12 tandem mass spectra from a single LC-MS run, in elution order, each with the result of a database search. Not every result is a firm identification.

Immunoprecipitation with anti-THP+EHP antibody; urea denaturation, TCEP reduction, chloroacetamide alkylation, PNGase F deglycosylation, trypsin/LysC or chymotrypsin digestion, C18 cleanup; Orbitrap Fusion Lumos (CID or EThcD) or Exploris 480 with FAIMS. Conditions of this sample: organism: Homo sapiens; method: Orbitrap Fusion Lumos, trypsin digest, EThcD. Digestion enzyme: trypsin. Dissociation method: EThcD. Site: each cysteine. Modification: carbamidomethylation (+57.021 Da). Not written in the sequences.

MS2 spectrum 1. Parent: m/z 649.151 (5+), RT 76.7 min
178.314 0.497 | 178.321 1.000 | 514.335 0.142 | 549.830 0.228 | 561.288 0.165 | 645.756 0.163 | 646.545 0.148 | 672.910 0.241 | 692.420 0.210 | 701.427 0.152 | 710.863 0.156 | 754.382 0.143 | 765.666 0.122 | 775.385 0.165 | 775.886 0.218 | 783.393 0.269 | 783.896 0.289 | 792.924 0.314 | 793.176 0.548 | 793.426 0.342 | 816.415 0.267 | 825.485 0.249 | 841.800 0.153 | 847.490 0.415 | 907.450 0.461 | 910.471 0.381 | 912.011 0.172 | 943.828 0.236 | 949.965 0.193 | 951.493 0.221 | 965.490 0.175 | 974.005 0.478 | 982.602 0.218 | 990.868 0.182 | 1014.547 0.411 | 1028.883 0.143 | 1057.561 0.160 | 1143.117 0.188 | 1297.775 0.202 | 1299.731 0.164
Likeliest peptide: GQVLVKPGSVKPHTTFEAEVYVLSKEEGGR (confidence 90%)
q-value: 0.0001
Fragment ions: 514.34 c5, 561.29 z10^2, 672.91 c13^2, 710.86 z13^2, 754.38 z20^3, 775.39 z14^2, 775.89 z14^2 iso1, 783.39 y14^2, 783.90 y14^2 iso1, 816.42 z22^3, 847.49 c16^2, 907.45 y16^2, 910.47 z25^3, 912.01 c17^2, 949.97 z17^2, 982.60 c10, 990.87 c27^3, 1028.88 c29^3, 1143.12 c21^2

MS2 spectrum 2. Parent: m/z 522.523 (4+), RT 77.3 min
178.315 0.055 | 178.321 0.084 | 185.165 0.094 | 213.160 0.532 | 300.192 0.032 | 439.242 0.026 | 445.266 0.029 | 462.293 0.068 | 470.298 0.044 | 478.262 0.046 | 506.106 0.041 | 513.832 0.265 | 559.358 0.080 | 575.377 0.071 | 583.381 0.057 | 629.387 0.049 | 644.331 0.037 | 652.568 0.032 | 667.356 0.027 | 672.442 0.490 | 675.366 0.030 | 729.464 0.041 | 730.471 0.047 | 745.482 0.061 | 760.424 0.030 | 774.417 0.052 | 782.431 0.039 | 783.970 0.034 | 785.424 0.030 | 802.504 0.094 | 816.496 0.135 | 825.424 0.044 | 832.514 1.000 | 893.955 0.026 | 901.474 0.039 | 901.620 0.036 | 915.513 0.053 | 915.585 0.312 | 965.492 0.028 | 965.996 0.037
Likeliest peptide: GVQHTTGGYLLYAALTHER (confidence 90%)
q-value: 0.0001
Fragment ions: 439.24 c4, 644.33 y17^3, 667.36 z11^2, 675.37 y11^2, 825.42 z15^2, 893.96 z16^2, 965.49 c18^2, 966.00 y17^2
Another precursor seems to contribute: IVSGILTTLK/2 at m/z 522.84, with 213.16 b2, 300.19 b3, 462.29 y4, 470.30 b5, 575.38 y5, 583.38 b6, 745.48 y7, 832.51 y8

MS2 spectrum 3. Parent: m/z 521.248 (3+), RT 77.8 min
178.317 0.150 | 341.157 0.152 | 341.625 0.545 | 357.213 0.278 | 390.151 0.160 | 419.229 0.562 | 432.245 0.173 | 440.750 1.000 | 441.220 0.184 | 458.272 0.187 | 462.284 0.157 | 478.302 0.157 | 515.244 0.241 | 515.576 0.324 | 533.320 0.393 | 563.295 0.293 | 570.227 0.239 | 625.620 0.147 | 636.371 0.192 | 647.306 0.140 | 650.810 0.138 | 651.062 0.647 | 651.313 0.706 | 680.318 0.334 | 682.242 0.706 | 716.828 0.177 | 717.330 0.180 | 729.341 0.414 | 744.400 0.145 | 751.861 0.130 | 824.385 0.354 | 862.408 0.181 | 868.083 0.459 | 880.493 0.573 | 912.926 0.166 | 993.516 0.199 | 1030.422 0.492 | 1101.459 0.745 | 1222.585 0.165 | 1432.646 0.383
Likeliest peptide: HADDNEPFSALAFK (confidence 99%)
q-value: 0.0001
Fragment ions: 341.16 c3, 341.63 b6^2, 390.15 b7^2, 419.23 int(FSAL), 440.75 y8^2, 462.28 z4, 478.30 y4, 515.24 precursor-H2O^3, 515.58 precursor-NH3^3, 533.32 z5, 570.23 c5, 636.37 y6, 682.24 b6, 716.83 c13^2, 717.33 c13^2 iso1, 880.49 y8, 993.52 z9, 1030.42 c9, 1101.46 c10, 1222.59 z11, 1432.65 c13

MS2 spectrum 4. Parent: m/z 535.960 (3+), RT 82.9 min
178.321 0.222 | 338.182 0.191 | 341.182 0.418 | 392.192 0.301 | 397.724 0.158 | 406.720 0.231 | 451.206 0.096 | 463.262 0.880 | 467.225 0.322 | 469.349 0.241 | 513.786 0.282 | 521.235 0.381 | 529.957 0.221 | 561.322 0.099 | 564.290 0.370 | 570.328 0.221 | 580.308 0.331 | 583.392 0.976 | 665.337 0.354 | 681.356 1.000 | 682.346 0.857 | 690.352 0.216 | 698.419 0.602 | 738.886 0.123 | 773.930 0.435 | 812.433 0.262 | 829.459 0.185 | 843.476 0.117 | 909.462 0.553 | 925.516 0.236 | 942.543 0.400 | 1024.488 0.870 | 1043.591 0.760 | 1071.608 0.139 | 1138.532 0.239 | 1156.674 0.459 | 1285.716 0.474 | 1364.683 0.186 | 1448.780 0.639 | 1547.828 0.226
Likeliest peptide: ILKPNDMITLEYR (confidence 99%)
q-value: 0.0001
Fragment ions: 338.18 y2, 341.18 y5^2, 397.72 y6^2, 406.72 b7^2, 451.21 z3, 463.26 b8^2, 467.23 y3, 469.35 c4, 513.79 b9^2, 529.96 precursor-H2O^3, 561.32 b10-H2O^2, 564.29 z4, 570.33 b10^2, 580.31 y4, 583.39 c5, 665.34 z5, 681.36 y5, 682.35 z11^2, 690.35 y11^2, 698.42 c6, 738.89 z12^2, 812.43 b7, 829.46 c7, 909.46 z7, 925.52 b8, 942.54 c8, 1024.49 z8, 1043.59 c9, 1138.53 z9, 1156.67 c10, 1285.72 c11, 1364.68 z11+H, 1448.78 c12

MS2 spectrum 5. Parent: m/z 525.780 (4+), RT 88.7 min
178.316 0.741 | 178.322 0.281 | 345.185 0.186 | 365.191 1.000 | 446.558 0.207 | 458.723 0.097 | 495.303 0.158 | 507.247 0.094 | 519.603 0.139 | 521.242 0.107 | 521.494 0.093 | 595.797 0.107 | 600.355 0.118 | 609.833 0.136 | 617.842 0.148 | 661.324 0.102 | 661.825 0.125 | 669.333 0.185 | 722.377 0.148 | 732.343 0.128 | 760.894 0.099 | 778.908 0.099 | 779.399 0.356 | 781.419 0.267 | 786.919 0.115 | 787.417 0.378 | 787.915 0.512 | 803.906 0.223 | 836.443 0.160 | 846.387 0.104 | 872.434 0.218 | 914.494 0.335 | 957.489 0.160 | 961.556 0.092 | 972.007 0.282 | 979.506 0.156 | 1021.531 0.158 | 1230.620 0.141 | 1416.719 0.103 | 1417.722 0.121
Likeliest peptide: IGAVHSVVFGGFSPDALRDR (confidence 90%)
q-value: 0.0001
Fragment ions: 365.19 z6^2, 446.56 y12^3, 495.30 c5, 595.80 y11^2, 661.32 z12^2, 661.83 z12^2 iso1, 669.33 y12^2, 803.91 z15^2, 836.44 c17^2, 872.43 z16^2, 914.49 c18^2, 957.49 z18^2, 972.01 c19^2

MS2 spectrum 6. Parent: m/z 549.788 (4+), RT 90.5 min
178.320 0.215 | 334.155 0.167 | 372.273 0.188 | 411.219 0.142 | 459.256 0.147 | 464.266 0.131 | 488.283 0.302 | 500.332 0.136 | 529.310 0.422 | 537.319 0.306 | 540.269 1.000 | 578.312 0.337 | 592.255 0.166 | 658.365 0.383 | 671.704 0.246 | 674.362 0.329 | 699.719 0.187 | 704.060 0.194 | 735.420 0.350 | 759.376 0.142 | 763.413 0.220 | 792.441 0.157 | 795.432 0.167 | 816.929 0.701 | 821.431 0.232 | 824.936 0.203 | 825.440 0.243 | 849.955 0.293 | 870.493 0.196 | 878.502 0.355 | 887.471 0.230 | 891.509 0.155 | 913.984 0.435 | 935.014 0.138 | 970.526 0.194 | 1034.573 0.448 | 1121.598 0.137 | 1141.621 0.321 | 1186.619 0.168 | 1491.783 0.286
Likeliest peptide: VESLNANEAIPATPTSIHFGK (confidence 60%)
Fragment ions: 411.22 b4-H2O, 578.31 y11^2

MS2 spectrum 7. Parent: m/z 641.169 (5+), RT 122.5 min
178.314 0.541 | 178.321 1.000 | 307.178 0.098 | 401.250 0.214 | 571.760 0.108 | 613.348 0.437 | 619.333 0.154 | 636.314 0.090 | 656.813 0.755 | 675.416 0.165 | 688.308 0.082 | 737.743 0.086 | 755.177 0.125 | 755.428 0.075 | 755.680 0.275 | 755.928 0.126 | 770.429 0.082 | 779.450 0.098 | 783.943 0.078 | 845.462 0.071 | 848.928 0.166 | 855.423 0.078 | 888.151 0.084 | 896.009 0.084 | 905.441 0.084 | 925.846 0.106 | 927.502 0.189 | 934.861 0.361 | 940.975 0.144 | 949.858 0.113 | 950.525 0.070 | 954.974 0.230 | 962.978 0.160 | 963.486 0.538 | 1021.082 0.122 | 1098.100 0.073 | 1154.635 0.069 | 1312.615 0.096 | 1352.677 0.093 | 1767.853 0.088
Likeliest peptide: ALAQRPQILLLDEPTNHLDIQHQLAILK (confidence 90%)
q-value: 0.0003
Fragment ions: 401.25 c4, 675.42 c12^2, 737.74 y19^3, 845.46 c22^3, 888.15 c23^3, 896.01 c16^2, 925.85 c24^3, 927.50 z16^2, 934.86 z24^3, 1021.08 c18^2, 1098.10 z19^2, 1154.64 z20^2

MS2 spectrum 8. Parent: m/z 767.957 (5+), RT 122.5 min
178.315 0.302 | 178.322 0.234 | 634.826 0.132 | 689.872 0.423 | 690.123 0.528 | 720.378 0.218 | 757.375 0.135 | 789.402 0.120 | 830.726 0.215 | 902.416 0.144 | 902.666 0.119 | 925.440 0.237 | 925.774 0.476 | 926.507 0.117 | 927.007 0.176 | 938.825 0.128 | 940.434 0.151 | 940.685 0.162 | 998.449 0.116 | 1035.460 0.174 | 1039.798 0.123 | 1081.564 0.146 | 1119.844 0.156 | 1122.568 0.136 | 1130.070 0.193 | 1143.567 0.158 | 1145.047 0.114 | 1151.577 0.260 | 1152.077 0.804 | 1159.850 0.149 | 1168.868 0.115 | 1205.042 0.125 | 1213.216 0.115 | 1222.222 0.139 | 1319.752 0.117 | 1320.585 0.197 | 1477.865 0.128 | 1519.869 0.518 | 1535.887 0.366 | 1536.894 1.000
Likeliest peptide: MVILMDDEDRENEGDIIMAAEACKPEHINFMAK (confidence 60%)
Fragment ions: 720.38 c6, 925.44 y24^3, 925.77 y24^3 iso1, 998.45 c26^3, 1039.80 z27^3, 1119.84 c29^3, 1168.87 c30^3

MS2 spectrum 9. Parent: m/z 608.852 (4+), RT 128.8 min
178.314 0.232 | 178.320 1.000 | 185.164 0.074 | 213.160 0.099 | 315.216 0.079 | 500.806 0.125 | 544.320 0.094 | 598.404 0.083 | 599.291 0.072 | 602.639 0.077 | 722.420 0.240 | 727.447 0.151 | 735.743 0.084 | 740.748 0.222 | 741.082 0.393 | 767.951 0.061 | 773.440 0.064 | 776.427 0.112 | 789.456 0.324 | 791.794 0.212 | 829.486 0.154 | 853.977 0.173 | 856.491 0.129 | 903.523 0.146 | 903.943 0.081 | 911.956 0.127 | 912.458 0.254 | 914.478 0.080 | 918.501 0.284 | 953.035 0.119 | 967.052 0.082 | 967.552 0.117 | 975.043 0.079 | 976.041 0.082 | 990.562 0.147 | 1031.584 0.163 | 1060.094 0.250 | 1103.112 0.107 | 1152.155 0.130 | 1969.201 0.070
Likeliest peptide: IVGVDQFLTKPFSKEELLGAIK (confidence 99%)
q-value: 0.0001
Fragment ions: 185.16 a2, 213.16 b2, 315.22 z3, 500.81 y9^2, 544.32 y10^2, 598.40 z6, 722.42 z13^2, 727.45 z7, 740.75 y20^3, 741.08 y20^3 iso1, 776.43 c7, 789.46 c14^2, 829.49 z15^2, 853.98 c15^2, 856.49 z8, 918.50 c16^2, 967.05 z17^2, 967.55 z17^2 iso1, 990.56 c9, 1031.58 c18^2, 1060.09 c19^2, 1152.16 c21^2

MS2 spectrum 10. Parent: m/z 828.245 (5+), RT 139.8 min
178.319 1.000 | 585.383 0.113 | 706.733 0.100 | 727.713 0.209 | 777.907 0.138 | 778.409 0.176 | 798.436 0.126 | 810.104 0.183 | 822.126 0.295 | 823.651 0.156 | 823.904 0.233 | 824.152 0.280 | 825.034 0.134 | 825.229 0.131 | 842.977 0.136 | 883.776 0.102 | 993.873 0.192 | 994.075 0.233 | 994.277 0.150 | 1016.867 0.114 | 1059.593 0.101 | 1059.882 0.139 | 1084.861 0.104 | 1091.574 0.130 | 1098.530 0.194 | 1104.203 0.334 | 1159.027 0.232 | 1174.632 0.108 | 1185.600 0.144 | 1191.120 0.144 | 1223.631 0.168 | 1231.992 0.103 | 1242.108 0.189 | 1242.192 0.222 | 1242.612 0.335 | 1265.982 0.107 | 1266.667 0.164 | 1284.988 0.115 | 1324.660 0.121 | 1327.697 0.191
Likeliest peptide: IRGAGLDVYEKEPLAESPLFQLSNAVTLPHIGSATGETR (confidence 60%)
Fragment ions: 585.38 c6, 798.44 b15-NH3^2, 1091.57 c10, 1223.63 z12+H

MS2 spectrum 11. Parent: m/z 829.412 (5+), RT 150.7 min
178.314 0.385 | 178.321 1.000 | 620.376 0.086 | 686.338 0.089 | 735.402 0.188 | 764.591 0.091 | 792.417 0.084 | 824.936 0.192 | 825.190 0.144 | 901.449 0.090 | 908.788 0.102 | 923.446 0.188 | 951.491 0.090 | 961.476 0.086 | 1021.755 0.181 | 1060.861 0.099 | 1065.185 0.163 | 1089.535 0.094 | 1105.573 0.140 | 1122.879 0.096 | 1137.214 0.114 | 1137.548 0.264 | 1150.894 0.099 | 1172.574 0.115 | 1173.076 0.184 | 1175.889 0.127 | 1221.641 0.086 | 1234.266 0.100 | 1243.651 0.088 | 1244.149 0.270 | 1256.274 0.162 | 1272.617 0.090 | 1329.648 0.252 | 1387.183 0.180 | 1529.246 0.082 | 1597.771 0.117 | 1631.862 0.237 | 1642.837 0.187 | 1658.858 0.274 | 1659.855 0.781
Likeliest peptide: TFLLQDDDGQIIDAHSISAGLDYPGIGPEHAWLHDIGR (confidence 60%)
Fragment ions: 620.38 c5, 686.34 z12^2, 735.40 c6, 901.45 z16^2, 923.45 z26^3, 951.49 z8, 1065.19 c30^3, 1137.21 z32^3, 1137.55 z32^3 iso1, 1150.89 c32^3, 1234.27 c34^3, 1272.62 c35^3, 1387.18 c26^2

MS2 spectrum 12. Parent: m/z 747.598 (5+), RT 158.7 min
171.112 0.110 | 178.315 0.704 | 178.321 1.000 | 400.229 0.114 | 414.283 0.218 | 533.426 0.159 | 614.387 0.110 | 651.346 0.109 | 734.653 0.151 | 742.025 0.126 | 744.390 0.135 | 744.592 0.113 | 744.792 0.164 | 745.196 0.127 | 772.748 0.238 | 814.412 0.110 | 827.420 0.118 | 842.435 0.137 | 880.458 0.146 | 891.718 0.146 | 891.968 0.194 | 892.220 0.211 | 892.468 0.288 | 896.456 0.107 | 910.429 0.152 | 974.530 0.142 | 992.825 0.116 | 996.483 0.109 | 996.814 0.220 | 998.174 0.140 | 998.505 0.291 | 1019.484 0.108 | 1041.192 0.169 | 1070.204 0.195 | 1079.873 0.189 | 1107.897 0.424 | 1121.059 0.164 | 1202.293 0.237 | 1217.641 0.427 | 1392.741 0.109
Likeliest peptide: AVVVLDENDNVLHSELVKEIAEEPNYEAALAVLK (confidence 90%)
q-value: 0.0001
Fragment ions: 171.11 b2, 414.28 z4, 614.39 c6, 651.35 z12^2, 772.75 y21^3, 880.46 y16^2, 998.17 z27^3, 998.51 z27^3 iso1, 1041.19 z28^3, 1070.20 c29^3, 1107.90 c30^3, 1202.29 c33^3, 1217.64 c22^2